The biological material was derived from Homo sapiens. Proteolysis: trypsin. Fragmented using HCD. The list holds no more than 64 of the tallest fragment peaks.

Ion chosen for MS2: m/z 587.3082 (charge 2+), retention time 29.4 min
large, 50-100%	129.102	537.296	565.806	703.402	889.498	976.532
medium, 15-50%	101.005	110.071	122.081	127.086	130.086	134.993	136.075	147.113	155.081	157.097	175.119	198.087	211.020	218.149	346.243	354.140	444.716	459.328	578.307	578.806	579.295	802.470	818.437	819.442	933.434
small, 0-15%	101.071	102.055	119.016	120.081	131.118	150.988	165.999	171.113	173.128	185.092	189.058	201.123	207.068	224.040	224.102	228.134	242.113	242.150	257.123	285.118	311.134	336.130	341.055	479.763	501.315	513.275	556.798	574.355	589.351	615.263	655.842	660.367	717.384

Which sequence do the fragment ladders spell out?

With m/z 587.3082 and charge 2+, the precursor has a neutral mass of 1172.602 Da.

The y series is read from the C-terminus and starts from water plus a proton (19.018):
y1 147.113: +128.095 = K
y2 218.149: +71.036 = A
y3 346.243: +128.094 = K
y4 459.328: +113.085 = L/I
y5 574.355: +115.027 = D
y6 703.402: +129.047 = E
y7 802.470: +99.068 = V
y8 889.498: +87.028 = S
y9 976.532: +87.034 = S
The gap from the last y ion to the whole peptide (MH+) is 197.08, which corresponds to an unresolved gap

b series, N-terminal end first, starting from the mass of a proton (1.007):
b? 198.087: +197.080 = an unresolved gap
b? 285.118: +87.031 = S

Sequence with mass gaps: [197.080 Da]SSVEDLKAK. Any L could be I.

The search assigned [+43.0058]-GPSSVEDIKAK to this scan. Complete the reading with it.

197.080: [+43.0058]-GP, 197.080 by calculation
Peptide mass: 1172.604 Da (calculated).

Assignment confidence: 99%
Labelled peaks: 102.055 E immonium, 129.102 y1-18, 130.086 y1-17, 147.113 y1, 198.087 b2, 201.123 y2-17, 218.149 y2, 257.123 a3, 285.118 b3, 346.243 y3, 354.140 b4-18, 459.328 y4, 479.763 y9-18^2, 537.296 y10^2, 574.355 y5, 578.307 prec-18^2, 578.806 prec-18^2+i, 615.263 int. PSSVED, 703.402 y6, 802.470 y7, 889.498 y8, 976.532 y9